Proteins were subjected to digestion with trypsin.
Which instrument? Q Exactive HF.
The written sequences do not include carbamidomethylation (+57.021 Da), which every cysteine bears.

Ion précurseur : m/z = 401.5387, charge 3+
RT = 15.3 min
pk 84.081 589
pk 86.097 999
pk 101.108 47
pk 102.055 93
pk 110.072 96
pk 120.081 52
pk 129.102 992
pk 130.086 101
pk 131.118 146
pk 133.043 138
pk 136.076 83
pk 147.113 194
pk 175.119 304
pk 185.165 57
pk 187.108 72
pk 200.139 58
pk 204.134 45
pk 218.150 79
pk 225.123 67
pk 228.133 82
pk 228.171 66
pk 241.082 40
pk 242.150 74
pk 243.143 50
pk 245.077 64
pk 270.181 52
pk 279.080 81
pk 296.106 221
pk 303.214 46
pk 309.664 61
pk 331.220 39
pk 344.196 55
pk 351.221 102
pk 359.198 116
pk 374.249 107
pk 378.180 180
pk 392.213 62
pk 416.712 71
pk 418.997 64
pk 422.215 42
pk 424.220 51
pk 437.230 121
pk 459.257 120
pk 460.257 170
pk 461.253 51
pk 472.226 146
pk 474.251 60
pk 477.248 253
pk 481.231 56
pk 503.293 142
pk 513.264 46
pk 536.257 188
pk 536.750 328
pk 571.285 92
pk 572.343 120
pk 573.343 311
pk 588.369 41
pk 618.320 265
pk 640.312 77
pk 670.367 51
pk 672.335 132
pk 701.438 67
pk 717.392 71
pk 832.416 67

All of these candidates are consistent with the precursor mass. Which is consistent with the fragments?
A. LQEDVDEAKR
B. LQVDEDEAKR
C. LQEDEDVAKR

A; LQEDVDEAKR. Matches among the b and y ions: 12 for A, 8 for B and 9 for C.

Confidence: 99%
Marked peaks:
mz,ion
86.097,imm(L/I)
84.081,imm(K-NH3)
536.750,y9-NH3++
175.119,y1
618.320,y5
536.257,y9-H2O++
472.226,y8-H2O++
503.293,y4
359.198,y6++
374.249,y3
102.055,imm(E)
242.150,b2
416.712,y7++
717.392,y6
225.123,b2-NH3
832.416,y7
309.664,y5++
481.231,y8++
243.143,y4-H2O++
101.108,imm(K)
303.214,y2